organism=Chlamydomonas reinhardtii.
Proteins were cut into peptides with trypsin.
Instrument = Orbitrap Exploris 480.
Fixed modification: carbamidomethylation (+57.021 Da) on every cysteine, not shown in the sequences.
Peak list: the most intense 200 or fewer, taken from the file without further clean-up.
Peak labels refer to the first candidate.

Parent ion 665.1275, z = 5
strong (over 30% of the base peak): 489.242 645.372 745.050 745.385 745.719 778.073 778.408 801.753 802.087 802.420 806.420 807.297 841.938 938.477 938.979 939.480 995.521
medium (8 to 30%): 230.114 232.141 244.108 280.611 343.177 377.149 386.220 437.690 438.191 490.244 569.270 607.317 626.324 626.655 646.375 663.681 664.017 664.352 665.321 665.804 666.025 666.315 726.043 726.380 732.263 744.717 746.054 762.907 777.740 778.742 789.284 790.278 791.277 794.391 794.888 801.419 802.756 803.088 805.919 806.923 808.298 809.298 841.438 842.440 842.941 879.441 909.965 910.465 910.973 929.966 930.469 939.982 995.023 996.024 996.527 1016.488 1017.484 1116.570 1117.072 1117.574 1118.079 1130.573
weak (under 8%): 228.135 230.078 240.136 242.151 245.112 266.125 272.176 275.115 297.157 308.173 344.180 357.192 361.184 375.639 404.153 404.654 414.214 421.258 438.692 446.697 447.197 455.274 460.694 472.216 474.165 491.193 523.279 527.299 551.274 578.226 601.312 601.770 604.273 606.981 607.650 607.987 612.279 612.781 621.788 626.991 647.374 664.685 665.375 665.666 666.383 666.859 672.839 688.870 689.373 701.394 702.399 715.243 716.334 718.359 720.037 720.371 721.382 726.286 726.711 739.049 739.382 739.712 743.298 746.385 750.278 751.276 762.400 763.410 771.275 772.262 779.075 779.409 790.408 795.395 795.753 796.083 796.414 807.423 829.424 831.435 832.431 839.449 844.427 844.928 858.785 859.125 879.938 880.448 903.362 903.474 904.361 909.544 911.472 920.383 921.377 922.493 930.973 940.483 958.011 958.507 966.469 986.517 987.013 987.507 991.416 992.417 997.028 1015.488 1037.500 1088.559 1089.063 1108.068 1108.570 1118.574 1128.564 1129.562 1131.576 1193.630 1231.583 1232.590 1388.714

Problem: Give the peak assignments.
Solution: 421.258 y3, 688.870 y11++, 762.400 y12++, 805.919 y13++, 841.438 y14++, 909.965 y15++, 606.981 y15+++, 938.477 y16++, 995.023 y17++, 1116.570 y19++, 744.717 y19+++, 777.740 y20+++, 801.419 y21+++, 230.114 b3, 377.149 b4, 491.193 b5, 578.226 b6, 750.278 b8, 807.297 b9, 920.383 b10, 991.416 b11, 1037.500 b21++, 645.372 y5-H2O, 929.966 y16-NH3++, 986.517 y17-NH3++, 1108.068 y19-NH3++, 474.165 b5-NH3, 732.263 b8-H2O, 743.298 b9-CH4SO, 789.284 b9-H2O, 790.278 b9-NH3, 903.362 b10-NH3, 228.135 internal AVG, 230.078 internal GDG, 242.151 internal GIA, 266.125 internal GHA, 308.173 internal LGH, 343.177 internal VGW, 357.192 internal GWL, 414.214 internal AVGW, 472.216 internal EGRE, 344.180 internal VGW isotope, 607.317 y15+++ isotope, 607.650 y15+++ 2nd isotope, 607.987 y15+++ 3rd isotope, 646.375 y5-H2O isotope, 647.374 y5-H2O 2nd isotope, 751.276 b8 isotope, 762.907 y12++ isotope, 763.410 y12++ 2nd isotope, 791.277 b9-NH3 isotope, 806.420 y13++ isotope, 806.923 y13++ 2nd isotope, 807.423 y13++ 3rd isotope, 808.298 b9 isotope, 809.298 b9 2nd isotope, 841.938 y14++ isotope, 842.440 y14++ 2nd isotope, 842.941 y14++ 3rd isotope, 904.361 b10-NH3 isotope, 910.465 y15++ isotope, 910.973 y15++ 2nd isotope, 911.472 y15++ 3rd isotope, 930.469 y16-NH3++ isotope, 930.973 y16-NH3++ 2nd isotope, 938.979 y16++ isotope, 939.480 y16++ 2nd isotope, 939.982 y16++ 3rd isotope, 987.013 y17-NH3++ isotope, 987.507 y17-NH3++ 2nd isotope, 992.417 b11 isotope, 995.521 y17++ isotope, 996.024 y17++ 2nd isotope, 996.527 y17++ 3rd isotope, 1108.570 y19-NH3++ isotope, 1117.072 y19++ isotope, 1117.574 y19++ 2nd isotope, 1118.079 y19++ 3rd isotope

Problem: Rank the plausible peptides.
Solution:
1. TGAM[Oxidation]NSGDGIAVGWLGHASFKDQEGRELFVR [near certain, 99%]

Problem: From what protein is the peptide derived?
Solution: Photosystem II CP47 reaction center protein (psbB, P37255), residues 327 to 357.

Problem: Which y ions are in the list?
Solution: y3, y11, y12, y13, y14, y15, y16, y17, y19, y20 and y21.

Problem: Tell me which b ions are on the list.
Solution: b3, b4, b5, b6, b8, b9, b10, b11 and b21.

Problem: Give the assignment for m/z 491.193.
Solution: m/z 491.193 is labelled b5, which refers to the first 5 residues (TGAMN), charge 1+.